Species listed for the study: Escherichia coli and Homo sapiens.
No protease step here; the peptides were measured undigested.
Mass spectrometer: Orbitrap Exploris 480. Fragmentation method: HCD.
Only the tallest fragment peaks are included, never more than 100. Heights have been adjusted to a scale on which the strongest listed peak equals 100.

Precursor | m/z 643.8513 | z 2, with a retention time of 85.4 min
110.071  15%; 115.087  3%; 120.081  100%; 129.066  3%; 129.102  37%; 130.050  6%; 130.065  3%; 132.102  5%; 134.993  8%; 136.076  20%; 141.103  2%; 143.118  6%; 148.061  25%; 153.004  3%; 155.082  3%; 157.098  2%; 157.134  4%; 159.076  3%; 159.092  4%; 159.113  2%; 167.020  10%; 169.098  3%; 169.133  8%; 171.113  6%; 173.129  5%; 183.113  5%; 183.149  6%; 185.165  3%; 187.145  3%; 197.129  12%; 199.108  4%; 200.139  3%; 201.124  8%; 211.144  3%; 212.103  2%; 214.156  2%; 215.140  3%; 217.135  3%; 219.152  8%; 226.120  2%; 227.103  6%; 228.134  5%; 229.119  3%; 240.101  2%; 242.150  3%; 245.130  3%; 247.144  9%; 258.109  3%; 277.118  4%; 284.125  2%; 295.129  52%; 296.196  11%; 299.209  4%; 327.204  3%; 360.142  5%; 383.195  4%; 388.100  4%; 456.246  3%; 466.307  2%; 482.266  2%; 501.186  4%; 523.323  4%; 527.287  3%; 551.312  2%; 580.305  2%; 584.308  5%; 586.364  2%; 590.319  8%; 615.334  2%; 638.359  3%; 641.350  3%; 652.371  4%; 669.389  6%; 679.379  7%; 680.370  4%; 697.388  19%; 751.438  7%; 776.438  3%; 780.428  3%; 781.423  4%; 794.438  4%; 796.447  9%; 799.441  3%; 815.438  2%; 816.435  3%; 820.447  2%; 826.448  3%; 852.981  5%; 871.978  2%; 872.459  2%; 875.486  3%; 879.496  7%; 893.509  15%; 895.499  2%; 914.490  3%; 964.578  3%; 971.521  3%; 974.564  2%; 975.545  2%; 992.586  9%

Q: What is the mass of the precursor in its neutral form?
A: 1285.688 Da, obtained as 2 × (m/z − 1.00728).

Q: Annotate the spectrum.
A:
- immonium F, 120.081
- internal GV-CO, 129.102
- y(1)-H2O, 130.050
- a(2), 143.118
- y(1), 148.061
- internal GV, 157.098
- internal PV-CO, 169.133
- b(2), 171.113
- internal LP-CO, 183.149
- internal PV, 197.129
- a(3), 200.139
- internal VE-CO, 201.124
- internal LP, 211.144
- internal QL-CO, 214.156
- b(3), 228.134
- internal VE, 229.119
- internal QL, 242.150
- internal VF, 247.144
- internal EQ, 258.109
- y(2)-H2O, 277.118
- y(2), 295.129
- internal PVV, 296.196
- a(4), 299.209
- b(4), 327.204
- b(5), 456.246
- b(6), 584.308
- y(5), 590.319
- a(7), 669.389
- b(7)-H2O, 679.379
- b(7), 697.388
- b(8)-H2O, 776.438
- b(8), 794.438
- b(9), 893.509
- a(10), 964.578
- b(10)-H2O, 974.564
- b(10)-NH3, 975.545
- b(10), 992.586

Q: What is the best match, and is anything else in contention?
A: GLGVEQLPVVFE (99%)

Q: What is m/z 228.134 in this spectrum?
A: That peak, m/z 228.134, is b(3): the first 3 residues (GLG), charge 1+.

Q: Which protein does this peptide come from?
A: Fatty acid synthase (FASN, P49327, Homo sapiens), residues 904 to 915.